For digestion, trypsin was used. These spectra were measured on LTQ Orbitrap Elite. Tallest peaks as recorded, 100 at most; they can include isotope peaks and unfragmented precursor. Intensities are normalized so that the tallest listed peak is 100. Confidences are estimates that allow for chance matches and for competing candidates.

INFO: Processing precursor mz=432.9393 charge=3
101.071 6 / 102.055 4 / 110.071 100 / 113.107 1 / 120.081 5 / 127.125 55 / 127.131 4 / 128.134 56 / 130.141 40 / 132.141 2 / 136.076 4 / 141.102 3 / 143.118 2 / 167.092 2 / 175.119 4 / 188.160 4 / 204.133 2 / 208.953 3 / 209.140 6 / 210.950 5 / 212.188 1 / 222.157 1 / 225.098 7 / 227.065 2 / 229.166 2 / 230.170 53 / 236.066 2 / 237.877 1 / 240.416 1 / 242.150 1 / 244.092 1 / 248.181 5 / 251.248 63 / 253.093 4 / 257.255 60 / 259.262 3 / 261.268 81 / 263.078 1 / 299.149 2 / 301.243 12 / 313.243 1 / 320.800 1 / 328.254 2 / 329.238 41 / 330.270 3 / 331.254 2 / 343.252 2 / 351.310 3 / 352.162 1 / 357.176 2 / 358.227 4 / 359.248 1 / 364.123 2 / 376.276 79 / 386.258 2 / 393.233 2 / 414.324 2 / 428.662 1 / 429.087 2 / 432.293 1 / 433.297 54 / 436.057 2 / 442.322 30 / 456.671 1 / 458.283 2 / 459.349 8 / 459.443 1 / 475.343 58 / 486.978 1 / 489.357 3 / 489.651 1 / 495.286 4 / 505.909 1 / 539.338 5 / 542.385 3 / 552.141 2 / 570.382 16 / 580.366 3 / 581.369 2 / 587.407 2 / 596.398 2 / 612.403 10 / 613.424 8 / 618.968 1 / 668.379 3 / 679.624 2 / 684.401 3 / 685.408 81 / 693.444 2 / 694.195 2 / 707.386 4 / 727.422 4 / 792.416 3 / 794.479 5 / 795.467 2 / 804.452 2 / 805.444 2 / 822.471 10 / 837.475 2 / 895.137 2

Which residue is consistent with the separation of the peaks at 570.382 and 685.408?
Spacing 115.026 -> aspartate (D), residue mass 115.027.

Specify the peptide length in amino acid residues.
Residues: 7.

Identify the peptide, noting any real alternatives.
[TMT6plex]-VIQDHVK[TMT6plex]
Certainty: confident, 99%

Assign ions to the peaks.
ion	m/z
imm. Q	101.071
imm. H	110.071
reporter ion	127.125
reporter ion	127.131
reporter ion	128.134
reporter ion	130.141
int. DH-CO	225.098
tag ion	230.170
int. IQ	242.150
int. QD	244.092
int. DH	253.093
a_1	301.243
b_1	329.238
int. DHV	352.162
int. IQD	357.176
y_1-NH3	359.248
y_1	376.276
a_2	414.324
b_2	442.322
y_2	475.343
a_3	542.385
b_3	570.382
y_3	612.403
b_4-NH3	668.379
b_4	685.408
y_4	727.422
b_5-H2O	804.452
b_5-NH3	805.444
b_5	822.471
y_5-H2O	837.475

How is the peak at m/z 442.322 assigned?
m/z 442.322 is due to b_2, that is, the first 2 residues (VI), charge 1+.

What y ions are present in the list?
y1, y2, y3 and y4.